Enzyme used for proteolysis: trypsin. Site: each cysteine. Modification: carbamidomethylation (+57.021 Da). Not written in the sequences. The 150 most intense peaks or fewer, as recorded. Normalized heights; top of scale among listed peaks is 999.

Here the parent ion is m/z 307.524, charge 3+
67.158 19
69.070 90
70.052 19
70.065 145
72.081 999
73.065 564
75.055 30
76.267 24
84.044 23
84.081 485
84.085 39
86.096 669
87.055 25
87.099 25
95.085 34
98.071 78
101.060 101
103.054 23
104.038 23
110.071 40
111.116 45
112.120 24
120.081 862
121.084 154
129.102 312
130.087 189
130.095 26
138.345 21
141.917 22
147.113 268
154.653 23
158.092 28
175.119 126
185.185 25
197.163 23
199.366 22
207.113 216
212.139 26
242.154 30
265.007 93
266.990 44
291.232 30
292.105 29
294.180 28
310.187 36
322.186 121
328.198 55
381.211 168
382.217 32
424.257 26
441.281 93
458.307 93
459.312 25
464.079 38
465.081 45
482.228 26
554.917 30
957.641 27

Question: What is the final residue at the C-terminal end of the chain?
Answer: Lysine, written K.

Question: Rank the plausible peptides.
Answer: KAQLVSFK (prob. 98%)

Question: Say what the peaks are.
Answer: 72.081 (immonium V), 84.044 (immonium Q-17), 84.081 (immonium K-17), 86.096 (immonium L/I), 87.099 (immonium L/I 13C), 120.081 (immonium F), 121.084 (immonium F 13C), 129.102 (y1-18), 130.087 (y1-17), 147.113 (y1), 212.139 (b4-18^2), 294.180 (y2), 310.187 (b3-18), 328.198 (b3), 381.211 (y3), 382.217 (y3 13C), 424.257 (b4-17), 441.281 (b4)